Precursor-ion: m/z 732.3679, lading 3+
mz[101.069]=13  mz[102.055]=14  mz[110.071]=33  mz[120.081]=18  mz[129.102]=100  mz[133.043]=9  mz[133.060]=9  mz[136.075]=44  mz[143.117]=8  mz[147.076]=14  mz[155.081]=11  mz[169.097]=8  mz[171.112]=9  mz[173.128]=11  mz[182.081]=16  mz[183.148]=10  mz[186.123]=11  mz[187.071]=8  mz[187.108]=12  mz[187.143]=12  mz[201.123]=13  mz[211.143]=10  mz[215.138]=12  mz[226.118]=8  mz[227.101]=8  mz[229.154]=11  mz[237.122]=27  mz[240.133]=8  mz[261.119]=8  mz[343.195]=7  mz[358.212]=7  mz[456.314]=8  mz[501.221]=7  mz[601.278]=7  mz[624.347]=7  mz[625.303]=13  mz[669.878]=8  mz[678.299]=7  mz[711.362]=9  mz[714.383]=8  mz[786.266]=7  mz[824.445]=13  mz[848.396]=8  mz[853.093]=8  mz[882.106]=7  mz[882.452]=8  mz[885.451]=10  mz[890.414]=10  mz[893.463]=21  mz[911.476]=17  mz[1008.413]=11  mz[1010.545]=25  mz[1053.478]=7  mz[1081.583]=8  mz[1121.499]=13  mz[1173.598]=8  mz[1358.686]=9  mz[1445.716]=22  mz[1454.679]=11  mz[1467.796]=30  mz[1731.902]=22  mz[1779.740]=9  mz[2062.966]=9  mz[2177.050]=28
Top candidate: [Acetyl]-AC[Carbamidomethyl]ARPLISVYSEKGESSGKN (confidence 0.90)
Theoretical neutral mass: 2194.0688 Da; Precursor mass error: +5.9 ppm; Backbone bonds with an ion: 8 of 19; Observed mass: 2194.082 Da
Peak identities:
ion	m/z
y1+	133.060
y7+	678.299
b4+	501.221
b6+	711.362
b7+	824.445
b8+	911.476
b9+	1010.545
b10+	1173.598
b8-H2O+	893.463
immonium E	102.055
immonium C(cam)	133.043
immonium Y	136.075

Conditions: The sample was taken from Mus musculus. Digestion enzyme: none used. Acquisition instrument: Q Exactive.